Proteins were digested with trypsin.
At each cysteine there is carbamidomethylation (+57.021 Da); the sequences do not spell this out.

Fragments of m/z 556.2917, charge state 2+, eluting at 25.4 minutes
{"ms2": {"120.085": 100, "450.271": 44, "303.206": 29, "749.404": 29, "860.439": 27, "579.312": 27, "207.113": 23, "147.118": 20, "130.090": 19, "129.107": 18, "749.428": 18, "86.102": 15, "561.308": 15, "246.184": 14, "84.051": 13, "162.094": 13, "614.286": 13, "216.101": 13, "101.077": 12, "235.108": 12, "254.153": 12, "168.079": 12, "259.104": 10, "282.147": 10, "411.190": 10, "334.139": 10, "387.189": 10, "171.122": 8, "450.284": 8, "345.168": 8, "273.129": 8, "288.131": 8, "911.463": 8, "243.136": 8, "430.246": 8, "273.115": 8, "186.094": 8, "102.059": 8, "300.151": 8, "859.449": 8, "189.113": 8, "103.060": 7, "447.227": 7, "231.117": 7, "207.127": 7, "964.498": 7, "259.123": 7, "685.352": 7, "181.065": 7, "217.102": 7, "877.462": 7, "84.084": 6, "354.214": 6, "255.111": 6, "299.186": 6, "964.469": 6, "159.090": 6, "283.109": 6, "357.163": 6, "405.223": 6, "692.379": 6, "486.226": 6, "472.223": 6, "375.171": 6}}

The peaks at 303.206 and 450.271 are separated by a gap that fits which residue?
The interval measures 147.065 and matches phenylalanine (F), residue mass 147.068.

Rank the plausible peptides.
FSQGIEFGVK, 0.99

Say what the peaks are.
imm K-NH3 at 84.084; a1 at 120.085; y1-NH3 at 130.090; y1 at 147.118; a2 at 207.113; int(SQ) at 216.101; b2-H2O at 217.102; b2 at 235.108; int(IE) at 243.136; y2 at 246.184; int(SQG-H2O) at 255.111; int(SQG) at 273.115; int(GIE-H2O) at 282.147; int(GIE) at 300.151; y3 at 303.206; int(EFG) at 334.139; b3-H2O at 345.168; y8-H2O++ at 430.246; int(GIEF) at 447.227; y4 at 450.271; y5-H2O at 561.308; y5 at 579.312; y6 at 692.379; y7 at 749.428; y8-H2O at 859.449; y8-NH3 at 860.439; y8 at 877.462; y9 at 964.498

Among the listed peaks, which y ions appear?
y1, y2, y3, y4, y5, y6, y7, y8 and y9.

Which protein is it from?
Hop family outer membrane protein HopI (hopI, A0AAE7P8B7, Helicobacter pylori), residues 656 to 665.

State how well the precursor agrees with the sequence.
Compared with the calculated m/z (556.2928), the error amounts to -1.9 ppm.

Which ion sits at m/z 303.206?
At m/z 303.206 the ion is y3, which denotes the last 3 residues (GVK), charge 1+.